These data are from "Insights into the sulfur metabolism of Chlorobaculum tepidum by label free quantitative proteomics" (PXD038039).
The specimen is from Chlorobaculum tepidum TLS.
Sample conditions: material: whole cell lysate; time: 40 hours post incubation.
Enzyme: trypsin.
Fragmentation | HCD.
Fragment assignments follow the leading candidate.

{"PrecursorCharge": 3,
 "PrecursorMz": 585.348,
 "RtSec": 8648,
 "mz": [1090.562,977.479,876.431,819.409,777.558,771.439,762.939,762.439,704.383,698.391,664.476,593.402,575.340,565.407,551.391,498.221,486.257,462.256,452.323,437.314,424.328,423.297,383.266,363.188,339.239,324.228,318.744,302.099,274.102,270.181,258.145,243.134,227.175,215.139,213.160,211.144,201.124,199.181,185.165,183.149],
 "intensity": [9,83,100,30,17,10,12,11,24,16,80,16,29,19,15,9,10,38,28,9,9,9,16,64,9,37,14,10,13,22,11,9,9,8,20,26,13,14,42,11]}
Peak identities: y3 = 363.188, y4 = 462.256, y5 = 575.340, y6 = 704.383, y7 = 819.409, y8 = 876.431, y9 = 977.479, y10 = 1090.562, y14++ = 771.439, b2 = 213.160, b5 = 551.391, b6 = 664.476, b7 = 777.558, y2-H2O = 258.145, y13-H2O++ = 698.391, y14-H2O++ = 762.439, b3-NH3 = 324.228, b4-NH3++ = 211.144, a2 = 185.165, int LL-CO = 199.181, int LT = 215.139, int LL = 227.175, int EL = 243.134, int TGD = 274.102, int GDE = 302.099, int LKP = 339.239, int PLLL = 437.314, int LKPL = 452.323, y14-H2O++ isotope = 762.939
Best match: VLKPLLLTGDELVSEK [secure]
PTMs: none
Elemental formula: C80H140N18O25
Calculated monoisotopic mass: 1753.0237 Da
Intensity explained: 84%
Backbone bonds with an ion: 10 of 15
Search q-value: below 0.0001
Protein match: Sulfate adenylyltransferase (sat, Q8KE30)
Position in protein: 12-27
Organism: Chlorobaculum tepidum
Precursor neutral mass: 1753.022 Da
Stretches of unproven order: V1-L2, K3-L5, S14-K16